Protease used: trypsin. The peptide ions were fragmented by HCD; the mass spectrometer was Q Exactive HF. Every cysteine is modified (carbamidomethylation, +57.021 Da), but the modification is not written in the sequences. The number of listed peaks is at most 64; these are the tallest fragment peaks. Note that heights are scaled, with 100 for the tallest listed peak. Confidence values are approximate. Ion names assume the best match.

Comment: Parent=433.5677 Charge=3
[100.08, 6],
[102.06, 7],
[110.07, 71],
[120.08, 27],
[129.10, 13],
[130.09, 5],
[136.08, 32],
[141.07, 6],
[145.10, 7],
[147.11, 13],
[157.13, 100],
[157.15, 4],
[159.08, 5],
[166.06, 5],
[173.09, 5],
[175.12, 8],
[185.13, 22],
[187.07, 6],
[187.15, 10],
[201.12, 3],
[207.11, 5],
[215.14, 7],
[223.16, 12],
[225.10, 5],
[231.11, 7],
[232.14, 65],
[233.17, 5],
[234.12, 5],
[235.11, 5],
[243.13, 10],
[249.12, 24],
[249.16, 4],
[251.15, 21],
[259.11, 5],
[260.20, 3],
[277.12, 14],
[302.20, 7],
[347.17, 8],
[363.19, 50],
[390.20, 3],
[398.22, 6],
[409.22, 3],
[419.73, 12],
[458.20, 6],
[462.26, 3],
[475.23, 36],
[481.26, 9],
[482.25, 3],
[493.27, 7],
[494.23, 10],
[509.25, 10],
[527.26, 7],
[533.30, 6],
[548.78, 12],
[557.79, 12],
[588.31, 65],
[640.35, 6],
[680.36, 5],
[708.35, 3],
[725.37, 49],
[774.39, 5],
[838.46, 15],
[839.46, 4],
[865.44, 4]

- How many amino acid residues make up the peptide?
  The peptide is 11 residues long.

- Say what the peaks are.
  102.06: imm(E)
110.07: imm(H)
120.08: imm(F)
157.13: a2
175.12: y1
185.13: b2
215.14: internal-LE-CO
223.16: internal-LH-CO
232.14: y2
243.13: internal-LE
249.12: internal-EF-CO
251.15: internal-LH
259.11: internal-EF-H2O
277.12: internal-EF
347.17: y3
363.19: y6^2
390.20: internal-LEF
398.22: internal-FLH
419.73: y7^2
458.20: y4-NH3
475.23: y4
493.27: y8^2
494.23: internal-HLQD
527.26: internal-EFLH
548.78: y9-H2O^2
557.79: y9^2
588.31: y5
708.35: y6-NH3
725.37: y6
838.46: y7

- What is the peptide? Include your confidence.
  {"ALEFLHLQDGR": "very strong"}

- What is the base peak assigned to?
  m/z 157.13 corresponds to a2, i.e. the first 2 residues (AL), charge 1+, minus CO.

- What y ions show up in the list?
  y1, y2, y3, y4, y5, y6, y7, y8 and y9.

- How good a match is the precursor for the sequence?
  +2.6 ppm, based on a calculated m/z of 433.5666.

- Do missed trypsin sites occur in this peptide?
  None were missed.